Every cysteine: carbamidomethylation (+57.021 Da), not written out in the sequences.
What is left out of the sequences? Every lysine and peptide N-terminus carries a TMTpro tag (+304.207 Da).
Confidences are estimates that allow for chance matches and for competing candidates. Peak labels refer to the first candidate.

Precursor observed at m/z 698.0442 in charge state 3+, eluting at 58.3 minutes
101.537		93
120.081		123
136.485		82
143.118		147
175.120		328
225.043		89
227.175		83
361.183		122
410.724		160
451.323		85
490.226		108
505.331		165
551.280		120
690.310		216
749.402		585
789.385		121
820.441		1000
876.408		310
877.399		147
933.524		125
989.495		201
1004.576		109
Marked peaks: 175.120 is y1, 361.183 is y3, 490.226 is y4, 505.331 is b2, 690.310 is y6, 749.402 is b4, 789.385 is y7, 820.441 is b5, 876.408 is y8, 933.524 is b6, 989.495 is y9
Possible identities: {"TVEDAIAVLSVAEEADR": "99%"}
Modifications: only the fixed ones
Calculated monoisotopic mass: 2091.1020 Da
Error: +4.2 ppm
Explained intensity: 73%
Source protein: Coiled-coil domain-containing protein 124 (Ccdc124, Q9D8X2)
Residues: 141-157
Taxon: Mus musculus
Precursor neutral mass: 2091.111 Da
Order not fixed by the main ion series: T1-V2, E3-D4, A7-V8, A12-E13, A15-D16

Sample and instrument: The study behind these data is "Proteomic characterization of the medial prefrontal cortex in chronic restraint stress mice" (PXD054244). The biological source of the sample is Mus musculus. The sample: material: medial prefrontal cortex. Digestion enzyme: trypsin. Data acquired on Orbitrap Fusion Lumos.